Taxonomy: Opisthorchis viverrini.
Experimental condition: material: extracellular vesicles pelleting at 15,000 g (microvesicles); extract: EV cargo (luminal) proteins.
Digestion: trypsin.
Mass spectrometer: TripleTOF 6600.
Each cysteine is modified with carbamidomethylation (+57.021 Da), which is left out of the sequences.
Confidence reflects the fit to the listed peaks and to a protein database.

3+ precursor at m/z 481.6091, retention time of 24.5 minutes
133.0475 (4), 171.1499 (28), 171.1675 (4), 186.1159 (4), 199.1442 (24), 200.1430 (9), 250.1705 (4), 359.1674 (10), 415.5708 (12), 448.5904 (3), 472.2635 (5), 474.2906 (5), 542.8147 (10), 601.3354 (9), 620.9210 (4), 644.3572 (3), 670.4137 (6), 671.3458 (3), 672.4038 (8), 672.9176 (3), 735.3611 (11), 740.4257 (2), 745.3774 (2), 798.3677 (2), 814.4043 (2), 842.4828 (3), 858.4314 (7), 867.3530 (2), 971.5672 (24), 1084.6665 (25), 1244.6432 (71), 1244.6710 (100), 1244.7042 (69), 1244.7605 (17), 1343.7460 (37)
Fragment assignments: y5 = 601.3354, y8 = 971.5672, y9 = 1084.6665, y10 = 1244.6710, y11 = 1343.7460, y11+++ = 448.5904, b2 = 199.1442, b4 = 472.2635, b7 = 842.4828, a2 = 171.1499
Sequences that fit: {"VVCITLRPESLR": 0.90}
PTMs: only the fixed ones
Theoretical neutral mass: 1441.8075 Da
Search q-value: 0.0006
Observed mass: 1441.805 Da
Order not fixed by the main ion series: T5-R7, P8-R12